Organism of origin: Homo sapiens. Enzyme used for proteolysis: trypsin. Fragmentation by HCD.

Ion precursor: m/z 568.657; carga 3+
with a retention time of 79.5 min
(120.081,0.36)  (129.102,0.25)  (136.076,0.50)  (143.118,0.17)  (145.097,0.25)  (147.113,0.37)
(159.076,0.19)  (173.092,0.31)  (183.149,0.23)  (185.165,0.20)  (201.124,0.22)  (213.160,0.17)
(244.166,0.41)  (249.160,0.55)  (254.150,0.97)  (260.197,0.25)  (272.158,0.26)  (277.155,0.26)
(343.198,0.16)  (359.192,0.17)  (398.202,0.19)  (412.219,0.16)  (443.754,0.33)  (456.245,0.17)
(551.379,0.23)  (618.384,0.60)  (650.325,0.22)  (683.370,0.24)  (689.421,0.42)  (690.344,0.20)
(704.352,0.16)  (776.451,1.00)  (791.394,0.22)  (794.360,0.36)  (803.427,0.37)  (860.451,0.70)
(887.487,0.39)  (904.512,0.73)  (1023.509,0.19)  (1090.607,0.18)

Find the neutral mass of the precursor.
Neutral mass = 3 × (m/z − 1.00728) = 1702.949 Da.

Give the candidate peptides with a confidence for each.
ATVISAASVQSASSAIIK, probability 99%

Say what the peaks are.
129.102: y_1-H2O
145.097: a_2
147.113: y_1
159.076: internal-SA
173.092: b_2
185.165: internal-VI-CO
201.124: internal-TV
213.160: internal-VI
244.166: a_3
254.150: b_3-H2O
260.197: y_2
272.158: b_3
343.198: internal-ISAA
359.192: internal-SSAI
443.754: y_9-H2O^2
618.384: y_6
683.370: b_8-H2O
689.421: y_7
776.451: y_8
887.487: y_9-NH3
904.512: y_9
1090.607: y_11

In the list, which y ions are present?
y1, y2, y6, y7, y8, y9 and y11.

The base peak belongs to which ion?
Peak at m/z 776.451, assigned y_8: the last 8 residues (SASSAIIK), charge 1+.